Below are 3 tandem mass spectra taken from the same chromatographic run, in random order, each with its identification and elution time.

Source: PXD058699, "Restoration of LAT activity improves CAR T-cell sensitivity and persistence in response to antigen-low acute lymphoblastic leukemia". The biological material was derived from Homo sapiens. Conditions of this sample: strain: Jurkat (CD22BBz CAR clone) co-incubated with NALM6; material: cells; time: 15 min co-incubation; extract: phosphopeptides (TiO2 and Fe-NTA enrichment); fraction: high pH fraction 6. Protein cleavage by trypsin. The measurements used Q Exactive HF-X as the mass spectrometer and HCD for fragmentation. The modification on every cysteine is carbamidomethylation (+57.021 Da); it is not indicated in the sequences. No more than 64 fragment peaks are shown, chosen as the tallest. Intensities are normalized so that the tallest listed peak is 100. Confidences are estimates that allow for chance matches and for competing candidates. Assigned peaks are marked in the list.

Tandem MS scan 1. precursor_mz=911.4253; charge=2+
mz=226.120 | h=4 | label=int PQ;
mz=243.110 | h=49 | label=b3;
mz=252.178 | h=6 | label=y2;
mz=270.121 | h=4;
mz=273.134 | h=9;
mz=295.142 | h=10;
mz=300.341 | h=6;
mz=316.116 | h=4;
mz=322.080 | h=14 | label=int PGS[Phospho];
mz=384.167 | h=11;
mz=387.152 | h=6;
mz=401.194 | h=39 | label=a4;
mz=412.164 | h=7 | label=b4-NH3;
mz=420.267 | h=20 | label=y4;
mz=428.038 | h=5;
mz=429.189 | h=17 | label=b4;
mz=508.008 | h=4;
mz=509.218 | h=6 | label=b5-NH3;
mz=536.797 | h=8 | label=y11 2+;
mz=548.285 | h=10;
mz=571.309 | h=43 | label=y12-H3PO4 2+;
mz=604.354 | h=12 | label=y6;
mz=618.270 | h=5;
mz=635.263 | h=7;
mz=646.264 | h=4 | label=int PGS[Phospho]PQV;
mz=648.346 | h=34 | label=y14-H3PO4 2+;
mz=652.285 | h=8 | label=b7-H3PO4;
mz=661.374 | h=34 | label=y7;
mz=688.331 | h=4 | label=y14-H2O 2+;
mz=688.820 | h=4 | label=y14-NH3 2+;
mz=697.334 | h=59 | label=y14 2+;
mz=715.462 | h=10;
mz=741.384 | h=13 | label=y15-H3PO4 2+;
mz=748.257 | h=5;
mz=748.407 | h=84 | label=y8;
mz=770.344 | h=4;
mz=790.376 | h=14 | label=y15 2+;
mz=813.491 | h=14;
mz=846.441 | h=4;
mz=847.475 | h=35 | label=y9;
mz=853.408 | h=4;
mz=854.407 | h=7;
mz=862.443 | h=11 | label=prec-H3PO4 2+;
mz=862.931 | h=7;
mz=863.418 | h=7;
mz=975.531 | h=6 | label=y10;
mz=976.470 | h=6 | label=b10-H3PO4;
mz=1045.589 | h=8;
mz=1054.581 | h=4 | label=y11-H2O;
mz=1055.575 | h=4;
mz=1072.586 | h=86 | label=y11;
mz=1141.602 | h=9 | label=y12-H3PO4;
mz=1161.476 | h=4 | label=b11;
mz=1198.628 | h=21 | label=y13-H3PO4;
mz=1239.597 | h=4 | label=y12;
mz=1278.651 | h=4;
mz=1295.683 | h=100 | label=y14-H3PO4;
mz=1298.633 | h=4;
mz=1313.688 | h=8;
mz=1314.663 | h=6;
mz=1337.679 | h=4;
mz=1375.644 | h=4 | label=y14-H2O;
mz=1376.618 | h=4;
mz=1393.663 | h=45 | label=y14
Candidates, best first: {"AGNWPGS[Phospho]PQVSGPSPAAR[Label:13C(6)]": "confident, 99%"}
Elution time: 64.0 minutes

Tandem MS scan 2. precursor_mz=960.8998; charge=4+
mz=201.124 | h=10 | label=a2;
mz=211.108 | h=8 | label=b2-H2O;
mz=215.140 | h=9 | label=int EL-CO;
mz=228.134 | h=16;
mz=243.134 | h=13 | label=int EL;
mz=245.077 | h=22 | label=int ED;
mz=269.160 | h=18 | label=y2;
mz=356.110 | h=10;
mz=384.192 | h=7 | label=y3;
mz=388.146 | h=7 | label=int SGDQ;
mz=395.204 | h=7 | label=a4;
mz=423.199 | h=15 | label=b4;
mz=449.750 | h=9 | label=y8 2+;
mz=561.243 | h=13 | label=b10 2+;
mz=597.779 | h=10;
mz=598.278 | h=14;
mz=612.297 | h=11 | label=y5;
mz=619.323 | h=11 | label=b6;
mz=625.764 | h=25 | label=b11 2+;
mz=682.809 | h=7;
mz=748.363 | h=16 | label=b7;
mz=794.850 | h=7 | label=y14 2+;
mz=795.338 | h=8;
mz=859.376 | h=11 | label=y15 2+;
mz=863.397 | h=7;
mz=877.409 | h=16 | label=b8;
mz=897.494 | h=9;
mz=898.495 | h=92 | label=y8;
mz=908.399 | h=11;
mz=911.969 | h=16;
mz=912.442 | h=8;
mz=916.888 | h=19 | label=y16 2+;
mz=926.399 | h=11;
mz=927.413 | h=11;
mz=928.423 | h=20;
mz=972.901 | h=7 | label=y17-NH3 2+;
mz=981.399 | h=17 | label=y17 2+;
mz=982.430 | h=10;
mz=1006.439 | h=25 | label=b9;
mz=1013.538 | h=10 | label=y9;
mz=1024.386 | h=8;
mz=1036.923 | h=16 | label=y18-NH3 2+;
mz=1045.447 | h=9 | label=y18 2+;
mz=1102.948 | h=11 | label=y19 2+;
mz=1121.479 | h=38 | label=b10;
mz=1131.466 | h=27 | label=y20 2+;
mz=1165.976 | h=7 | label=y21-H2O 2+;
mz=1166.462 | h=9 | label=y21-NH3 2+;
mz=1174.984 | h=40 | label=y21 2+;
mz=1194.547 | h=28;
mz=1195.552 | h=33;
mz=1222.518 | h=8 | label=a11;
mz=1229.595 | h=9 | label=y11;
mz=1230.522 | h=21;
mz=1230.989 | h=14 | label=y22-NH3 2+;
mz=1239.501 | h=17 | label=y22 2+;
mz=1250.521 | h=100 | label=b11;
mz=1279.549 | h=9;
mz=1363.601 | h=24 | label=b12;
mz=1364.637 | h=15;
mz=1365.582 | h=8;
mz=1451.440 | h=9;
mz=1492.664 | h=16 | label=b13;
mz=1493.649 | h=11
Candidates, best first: {"DLGHPVEEEDELESGDQEDEDDESEDPGK[Label:2H(4)]DLDHI": "confident, 99%"}
Elution time: 83.2 minutes

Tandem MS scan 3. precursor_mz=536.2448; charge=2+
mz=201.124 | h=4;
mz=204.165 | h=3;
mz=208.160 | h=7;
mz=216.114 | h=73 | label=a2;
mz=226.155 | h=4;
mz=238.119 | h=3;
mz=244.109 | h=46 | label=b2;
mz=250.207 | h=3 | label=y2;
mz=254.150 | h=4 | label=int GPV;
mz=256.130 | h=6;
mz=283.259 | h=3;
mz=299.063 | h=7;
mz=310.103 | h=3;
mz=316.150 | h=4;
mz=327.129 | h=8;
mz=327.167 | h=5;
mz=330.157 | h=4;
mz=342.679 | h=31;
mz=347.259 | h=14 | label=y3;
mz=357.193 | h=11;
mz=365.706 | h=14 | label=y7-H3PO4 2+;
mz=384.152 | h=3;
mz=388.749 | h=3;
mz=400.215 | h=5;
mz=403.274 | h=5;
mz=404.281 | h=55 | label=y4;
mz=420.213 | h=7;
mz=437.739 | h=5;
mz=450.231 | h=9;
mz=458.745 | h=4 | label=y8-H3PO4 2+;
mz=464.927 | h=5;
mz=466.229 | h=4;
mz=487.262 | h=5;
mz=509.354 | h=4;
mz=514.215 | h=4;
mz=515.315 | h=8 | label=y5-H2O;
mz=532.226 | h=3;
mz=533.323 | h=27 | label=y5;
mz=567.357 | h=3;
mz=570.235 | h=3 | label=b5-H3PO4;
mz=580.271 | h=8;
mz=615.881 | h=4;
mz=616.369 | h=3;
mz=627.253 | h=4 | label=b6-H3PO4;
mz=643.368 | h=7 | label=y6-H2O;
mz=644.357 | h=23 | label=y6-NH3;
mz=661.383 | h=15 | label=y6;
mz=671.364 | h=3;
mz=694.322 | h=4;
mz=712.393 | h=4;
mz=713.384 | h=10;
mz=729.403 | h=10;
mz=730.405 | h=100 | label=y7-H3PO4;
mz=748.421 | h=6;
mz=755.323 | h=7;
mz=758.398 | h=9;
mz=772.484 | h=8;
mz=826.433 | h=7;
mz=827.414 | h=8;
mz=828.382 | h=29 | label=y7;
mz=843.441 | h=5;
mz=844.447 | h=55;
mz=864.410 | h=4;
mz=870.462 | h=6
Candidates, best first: {"GWS[Phospho]QEGPVK[Label:2H(4)]": "confident, 99%"}
Elution time: 48.0 minutes